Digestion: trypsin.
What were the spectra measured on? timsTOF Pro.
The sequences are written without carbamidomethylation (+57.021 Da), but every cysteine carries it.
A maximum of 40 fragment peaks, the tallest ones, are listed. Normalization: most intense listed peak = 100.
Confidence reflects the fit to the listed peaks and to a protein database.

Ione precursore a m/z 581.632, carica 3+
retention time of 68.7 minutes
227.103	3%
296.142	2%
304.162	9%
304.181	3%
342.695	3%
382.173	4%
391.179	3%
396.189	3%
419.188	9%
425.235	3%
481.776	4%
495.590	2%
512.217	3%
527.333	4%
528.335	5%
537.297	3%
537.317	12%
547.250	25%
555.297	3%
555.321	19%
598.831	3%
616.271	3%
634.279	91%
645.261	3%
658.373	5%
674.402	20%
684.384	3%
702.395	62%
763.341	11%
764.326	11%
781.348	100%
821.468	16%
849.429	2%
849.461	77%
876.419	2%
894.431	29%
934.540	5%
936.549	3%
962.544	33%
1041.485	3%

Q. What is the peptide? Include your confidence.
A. RPLSTFFLFSQDER
Posterior probability: 99%
Other possibilities: n/a

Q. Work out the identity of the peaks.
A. {"781.348": "y6", "634.279": "y5", "849.461": "b7", "702.395": "b6", "962.544": "b8", "894.431": "y7", "547.250": "y4", "674.402": "a6", "555.321": "b5", "821.468": "a7", "537.317": "b5-H2O", "764.326": "y6-NH3", "763.341": "y6-H2O", "419.188": "y3", "304.162": "y2", "527.333": "a5", "382.173": "y6-H2O(2+)", "481.776": "b8(2+)", "616.271": "y5-H2O", "684.384": "b6-H2O", "425.235": "b7(2+)", "342.695": "b6-H2O(2+)", "396.189": "int. TFF", "598.831": "b10(2+)", "391.179": "y6(2+)", "555.297": "int. FFLF", "876.419": "y7-H2O"}

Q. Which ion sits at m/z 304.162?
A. You are looking at y2 at m/z 304.162, which corresponds to the last 2 residues (ER), charge 1+.